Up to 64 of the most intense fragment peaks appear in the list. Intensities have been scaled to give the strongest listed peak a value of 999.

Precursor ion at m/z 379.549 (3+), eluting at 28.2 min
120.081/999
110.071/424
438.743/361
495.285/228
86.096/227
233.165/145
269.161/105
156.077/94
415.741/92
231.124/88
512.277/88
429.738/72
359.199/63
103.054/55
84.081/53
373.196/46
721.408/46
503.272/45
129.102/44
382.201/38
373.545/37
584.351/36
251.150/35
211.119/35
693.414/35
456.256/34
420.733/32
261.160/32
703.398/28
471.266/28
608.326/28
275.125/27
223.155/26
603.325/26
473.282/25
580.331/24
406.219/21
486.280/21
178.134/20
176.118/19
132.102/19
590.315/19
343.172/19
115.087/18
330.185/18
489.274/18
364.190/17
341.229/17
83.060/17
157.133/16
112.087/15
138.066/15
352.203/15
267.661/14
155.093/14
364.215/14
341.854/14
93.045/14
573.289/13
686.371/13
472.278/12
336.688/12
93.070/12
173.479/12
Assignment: FLARDKHHL
Probability correct: 99%
Modified residues: none
Chemical formula: C52H81N17O12
Calculated monoisotopic mass: 1135.6251 Da
Intensity explained: 71%
Order not shown by the fragments: A3-D5
Matched peaks:
- 132.102: y1
- 269.161: y2
- 406.219: y3
- 267.661: y4^2
- 438.743: y7^2
- 495.285: y8^2
- 261.160: b2
- 603.325: b5
- 503.272: b8^2
- 251.150: y2-H2O
- 429.738: y7-H2O^2
- 486.280: y8-H2O^2
- 471.266: b4-NH3
- 233.165: a2
- 373.545: precursor-H2O^3
- 275.125: int(HH)
- 341.229: int(LAR)
- 343.172: int(ARD)
- 456.256: int(LARD)
- 84.081: imm K-NH3
- 86.096: imm L/I
- 110.071: imm H
- 112.087: imm R-NH3
- 120.081: imm F

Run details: Sample source (organism): Homo sapiens. Conditions of this sample: run type: fraction series; strain: SK-N-MC expressing HLA-A*02:01; material: cells; health: Ewing sarcoma; treatment: interferon gamma; dose: 100 IU/mL; time: 24 h; extract: HLA class I peptides (bb7.2 immunoprecipitation); fraction: 4. The spectra come from peptides that were not subjected to protease digestion. MS instrument: Orbitrap Fusion | fragmentation: HCD.